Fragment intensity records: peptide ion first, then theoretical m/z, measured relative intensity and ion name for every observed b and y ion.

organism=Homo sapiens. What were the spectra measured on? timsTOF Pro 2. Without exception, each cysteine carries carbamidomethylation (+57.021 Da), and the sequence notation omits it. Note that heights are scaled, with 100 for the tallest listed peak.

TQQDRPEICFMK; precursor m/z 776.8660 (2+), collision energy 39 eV
```text
278.153	100.00 y(2)
425.222	55.22 y(3)
473.199	89.55 b(4)
585.252	53.71 y(4)
629.300	67.19 b(5)
698.336	51.51 y(5)
855.396	77.59 b(7)
924.432	31.35 y(7)
968.480	52.98 b(8)
1128.510	26.86 b(9)
1275.579	39.55 b(10)
1323.618	85.84 y(10)
1406.619	51.51 b(11)
```

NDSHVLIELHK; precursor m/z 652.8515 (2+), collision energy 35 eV
```text
284.172	27.93 y(2)
397.256	98.68 y(3)
454.168	75.98 b(4)
526.298	68.16 y(4)
553.237	31.81 b(5)
639.382	66.21 y(5)
666.321	93.51 b(6)
752.466	50.63 y(6)
779.405	81.84 b(7)
851.535	44.80 y(7)
908.447	100.00 b(8)
1021.531	29.86 b(9)
```

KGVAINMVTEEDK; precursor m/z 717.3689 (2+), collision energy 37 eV
```text
285.192	54.30 b(3)
391.182	100.00 y(3)
469.313	20.57 b(5)
621.273	56.01 y(5)
714.397	35.42 b(7)
720.341	12.00 y(6)
1078.509	43.43 y(9)
1287.625	26.29 b(12)
1305.635	59.42 y(12)
```

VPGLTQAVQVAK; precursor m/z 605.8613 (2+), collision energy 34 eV
```text
317.218	30.18 y(3)
445.277	100.00 y(4)
468.282	50.29 b(5)
544.345	75.98 y(5)
615.382	46.92 y(6)
667.377	40.23 b(7)
743.441	34.64 y(7)
844.489	26.81 y(8)
957.573	65.38 y(9)
1014.594	30.18 y(10)
1111.647	55.86 y(11)
```

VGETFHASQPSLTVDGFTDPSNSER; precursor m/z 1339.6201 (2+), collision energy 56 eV
```text
689.321	77.64 y(6)
742.352	100.00 b(7)
905.396	36.18 y(8)
957.442	23.40 b(9)
1109.486	78.71 y(10)
1254.611	54.25 b(12)
```

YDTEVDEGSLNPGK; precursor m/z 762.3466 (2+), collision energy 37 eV
```text
279.098	20.04 b(2)
301.187	78.71 y(3)
380.145	51.71 b(3)
415.230	100.00 y(4)
509.188	44.80 b(4)
528.314	37.13 y(5)
608.256	26.00 b(5)
615.346	39.11 y(6)
672.367	75.00 y(7)
723.283	58.15 b(6)
801.410	50.98 y(8)
852.326	19.56 b(7)
909.347	13.61 b(8)
916.437	92.33 y(9)
996.379	18.57 b(9)
1015.505	61.13 y(10)
1109.463	17.58 b(10)
1144.548	23.77 y(11)
1223.506	16.09 b(11)
1245.596	22.52 y(12)
1360.623	18.81 y(13)
```

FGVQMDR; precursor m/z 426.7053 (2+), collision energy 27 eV
```text
304.166	20.00 b(3)
421.186	74.95 y(3)
432.224	20.00 b(4)
549.245	49.71 y(4)
648.313	48.34 y(5)
705.335	100.00 y(6)
```

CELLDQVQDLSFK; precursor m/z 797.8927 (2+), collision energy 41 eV
```text
290.081	39.99 b(2)
381.213	44.38 y(3)
403.165	53.12 b(3)
494.297	52.49 y(4)
516.249	55.62 b(4)
609.324	39.38 y(5)
631.276	58.11 b(5)
737.383	45.63 y(6)
836.451	40.62 y(7)
858.403	45.00 b(7)
964.510	70.61 y(8)
986.461	100.00 b(8)
1079.537	13.12 y(9)
1192.621	69.38 y(10)
```

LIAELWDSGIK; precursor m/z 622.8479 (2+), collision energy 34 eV
```text
227.175	14.39 b(2)
260.197	15.95 y(2)
298.213	27.64 b(3)
317.218	21.79 y(3)
404.250	48.24 y(4)
427.255	18.87 b(4)
519.277	38.72 y(5)
540.339	9.53 b(5)
705.357	55.27 y(6)
818.441	90.09 y(7)
841.445	33.86 b(7)
928.477	17.70 b(8)
947.483	68.70 y(8)
985.499	9.92 b(9)
1018.520	100.00 y(9)
1131.604	14.59 y(10)
```

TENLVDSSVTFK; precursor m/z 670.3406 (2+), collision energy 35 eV
```text
231.098	80.37 b(2)
294.181	97.36 y(2)
345.140	100.00 b(3)
395.229	88.87 y(3)
557.293	63.38 b(5)
668.361	51.61 y(6)
783.388	66.65 y(7)
882.457	44.43 y(8)
995.541	60.79 y(9)
1046.500	41.82 b(10)
1109.584	72.56 y(10)
```

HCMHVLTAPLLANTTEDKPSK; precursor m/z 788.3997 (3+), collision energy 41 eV
```text
331.198	42.85 y(3)
333.136	49.85 b(5)^2
429.137	20.70 b(3)
475.720	100.00 b(8)^2
524.247	28.56 b(9)^2
545.772	22.74 y(10)^2
566.196	64.75 b(4)
574.320	48.39 y(5)
580.789	31.49 b(10)^2
602.314	22.45 y(11)^2
637.331	25.95 b(11)^2
665.265	30.32 b(5)
672.849	31.49 b(12)^2
703.362	22.16 y(6)
729.871	37.33 b(13)^2
778.349	53.37 b(6)
780.395	26.25 b(14)^2
793.425	49.27 y(15)^2
804.410	32.93 y(7)
879.396	18.95 b(7)
905.457	5.83 y(8)
950.434	37.33 b(8)
968.031	31.79 y(18)^2
1019.500	7.87 y(9)
1090.537	22.74 y(10)
1160.570	14.58 b(10)
1203.622	25.66 y(11)
1316.706	31.20 y(12)
1344.692	9.33 b(12)
1413.758	40.53 y(13)
1585.843	22.16 y(15)
```